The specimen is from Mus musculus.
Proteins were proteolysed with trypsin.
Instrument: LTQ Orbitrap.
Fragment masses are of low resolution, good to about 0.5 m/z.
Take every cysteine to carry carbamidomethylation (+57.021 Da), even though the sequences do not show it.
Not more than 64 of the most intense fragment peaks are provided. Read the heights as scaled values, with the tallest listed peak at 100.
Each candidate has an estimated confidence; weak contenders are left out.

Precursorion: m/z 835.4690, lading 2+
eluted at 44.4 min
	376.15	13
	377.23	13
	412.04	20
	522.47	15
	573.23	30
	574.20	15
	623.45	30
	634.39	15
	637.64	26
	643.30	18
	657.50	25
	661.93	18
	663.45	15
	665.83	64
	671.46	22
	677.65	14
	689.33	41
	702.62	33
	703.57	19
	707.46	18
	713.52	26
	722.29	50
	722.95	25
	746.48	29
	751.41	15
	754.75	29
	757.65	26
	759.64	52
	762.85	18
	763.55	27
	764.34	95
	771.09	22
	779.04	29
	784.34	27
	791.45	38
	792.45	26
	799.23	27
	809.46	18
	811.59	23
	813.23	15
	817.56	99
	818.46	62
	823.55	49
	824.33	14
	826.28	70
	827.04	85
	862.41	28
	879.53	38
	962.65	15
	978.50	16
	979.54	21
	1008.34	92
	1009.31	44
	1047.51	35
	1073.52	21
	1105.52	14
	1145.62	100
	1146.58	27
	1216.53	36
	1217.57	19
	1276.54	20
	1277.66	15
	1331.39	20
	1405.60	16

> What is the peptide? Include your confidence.
LLINAHEQQTQQLK(+6) 0.99

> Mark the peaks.
1145.62 [y9] | 1008.34 [y8] | 826.28 [parent-H2O^2] | 665.83 [y11^2] | 759.64 [b13^2] | 722.29 [y12^2] | 1009.31 [y8 13C] | 879.53 [y7] | 791.45 [b7] | 1216.53 [y10] | 1047.51 [b9] | 623.45 [y5] | 573.23 [y9^2] | 779.04 [y13^2] | 862.41 [y7-NH3] | 1146.58 [y9 13C] | 1276.54 [b11] | 1217.57 [y10 13C] | 751.41 [y6] | 634.39 [a6] | 1277.66 [b11 13C] | 522.47 [y4]

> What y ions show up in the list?
y4, y5, y6, y7, y8, y9, y10, y11, y12 and y13.